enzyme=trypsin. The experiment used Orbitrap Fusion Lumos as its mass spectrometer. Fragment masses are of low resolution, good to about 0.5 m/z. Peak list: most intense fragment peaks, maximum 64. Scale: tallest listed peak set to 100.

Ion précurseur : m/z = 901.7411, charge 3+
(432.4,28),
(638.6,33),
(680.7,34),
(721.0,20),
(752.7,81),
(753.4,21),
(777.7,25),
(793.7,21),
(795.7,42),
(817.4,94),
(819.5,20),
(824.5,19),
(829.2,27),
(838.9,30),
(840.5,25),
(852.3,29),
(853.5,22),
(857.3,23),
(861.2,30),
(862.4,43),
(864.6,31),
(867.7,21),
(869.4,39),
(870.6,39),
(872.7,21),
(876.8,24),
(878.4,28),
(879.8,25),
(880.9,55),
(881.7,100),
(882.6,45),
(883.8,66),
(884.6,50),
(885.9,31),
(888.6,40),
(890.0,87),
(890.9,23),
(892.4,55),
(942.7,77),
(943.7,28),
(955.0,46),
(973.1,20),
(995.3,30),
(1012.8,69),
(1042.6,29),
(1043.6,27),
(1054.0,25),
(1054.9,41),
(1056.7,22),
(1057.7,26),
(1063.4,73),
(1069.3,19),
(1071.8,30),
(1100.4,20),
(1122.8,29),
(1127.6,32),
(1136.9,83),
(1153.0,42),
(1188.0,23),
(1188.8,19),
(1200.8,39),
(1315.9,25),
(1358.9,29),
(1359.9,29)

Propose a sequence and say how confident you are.
LSQAEHVEHDELDEEFDTFPTSK (secure)

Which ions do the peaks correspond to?
y4 432.4; y6 680.7; y7 795.7; y8 942.7; y9 1071.8; y10 1200.8; y11 1315.9; y19(2+) 1153.0; b11(2+) 638.6; b13(2+) 752.7; b15(2+) 881.7; b16(2+) 955.0; b17(2+) 1012.8; b18(2+) 1063.4; b19(2+) 1136.9; b21(3+) 824.5; y7-H2O 777.7; b15-H2O(2+) 872.7; y8 13C 943.7

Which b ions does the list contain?
b11, b13, b15, b16, b17, b18, b19 and b21.

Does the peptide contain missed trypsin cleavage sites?
No missed cleavages.

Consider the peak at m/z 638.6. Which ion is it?
The ion at m/z 638.6 is b11(2+), corresponding to the first 11 residues (LSQAEHVEHDE), charge 2+.

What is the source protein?
C2 domain-containing protein (SELMODRAFT_123924, D8SSQ2), residues 635 to 657.